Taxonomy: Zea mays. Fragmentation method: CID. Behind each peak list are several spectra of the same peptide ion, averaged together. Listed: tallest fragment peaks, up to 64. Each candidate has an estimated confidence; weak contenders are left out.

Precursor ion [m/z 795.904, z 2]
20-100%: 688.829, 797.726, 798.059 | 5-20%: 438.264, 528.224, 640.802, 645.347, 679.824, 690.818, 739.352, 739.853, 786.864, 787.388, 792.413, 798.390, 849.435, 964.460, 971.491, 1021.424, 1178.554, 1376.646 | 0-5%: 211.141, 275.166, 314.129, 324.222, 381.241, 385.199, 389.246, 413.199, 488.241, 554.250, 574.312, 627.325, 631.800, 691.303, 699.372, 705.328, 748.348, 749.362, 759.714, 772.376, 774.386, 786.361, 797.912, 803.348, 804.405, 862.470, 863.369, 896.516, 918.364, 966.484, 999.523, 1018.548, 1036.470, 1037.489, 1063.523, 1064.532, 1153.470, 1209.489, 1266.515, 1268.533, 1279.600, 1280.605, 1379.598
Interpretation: ITPTDVDGFADALQK [high]
PTMs: none; Monoisotopic mass: 1589.7937 Da; Explained intensity: 56%; Cleavages seen: 11 of 14
Peak assignments: y_13^2 = 688.829; y_14^2 isotope = 739.853; y_9 = 964.460; y_8 = 849.435; y_14^2 = 739.352; y_7 = 792.413; internal PTDVD = 528.224; y_13 = 1376.646; y_11 = 1178.554; y_13-H2O^2 = 679.824; y_6 = 645.347; y_10 isotope = 1064.532; y_10 = 1063.523; internal PTDV = 413.199; internal PTD = 314.129; y_12 isotope = 1280.605; b_6 = 627.325; y_5 = 574.312; y_12 = 1279.600; y_2 = 275.166